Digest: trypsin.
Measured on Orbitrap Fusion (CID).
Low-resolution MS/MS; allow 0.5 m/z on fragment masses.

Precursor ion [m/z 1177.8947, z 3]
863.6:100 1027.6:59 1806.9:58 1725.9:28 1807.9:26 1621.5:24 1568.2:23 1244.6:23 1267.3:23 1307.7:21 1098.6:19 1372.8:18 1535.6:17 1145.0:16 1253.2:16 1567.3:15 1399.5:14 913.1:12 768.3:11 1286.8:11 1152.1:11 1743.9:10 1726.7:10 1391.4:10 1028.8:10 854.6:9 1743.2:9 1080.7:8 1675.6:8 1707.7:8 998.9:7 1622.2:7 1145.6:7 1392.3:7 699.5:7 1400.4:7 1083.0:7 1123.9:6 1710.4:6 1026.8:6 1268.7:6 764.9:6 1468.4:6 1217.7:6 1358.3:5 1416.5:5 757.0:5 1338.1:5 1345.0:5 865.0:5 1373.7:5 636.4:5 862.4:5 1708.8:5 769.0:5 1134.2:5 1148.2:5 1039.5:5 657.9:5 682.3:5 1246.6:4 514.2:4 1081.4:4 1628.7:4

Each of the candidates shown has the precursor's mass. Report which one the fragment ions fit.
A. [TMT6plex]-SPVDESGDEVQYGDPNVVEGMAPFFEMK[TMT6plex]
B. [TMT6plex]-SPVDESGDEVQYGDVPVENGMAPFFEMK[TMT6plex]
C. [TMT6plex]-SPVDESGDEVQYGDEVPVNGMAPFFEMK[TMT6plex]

B fits best.

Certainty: 0.99
Peaks accounted for: y3 636.4; y6 1027.6; y7 1098.6; y9 1286.8; y13 1725.9; y13++ 863.6; y14++ 913.1; y16++ 998.9; y17++ 1080.7; y18++ 1145.0; b9 1145.6; b10 1244.6; b11 1372.8; b14 1707.7; b14++ 854.6; b15 1806.9; b20++ 1152.1; b21++ 1217.7; b22++ 1253.2; y9-H2O 1268.7; b11 iso1 1373.7; b14 iso1 1708.8; y13 iso1 1726.7; b15 iso1 1807.9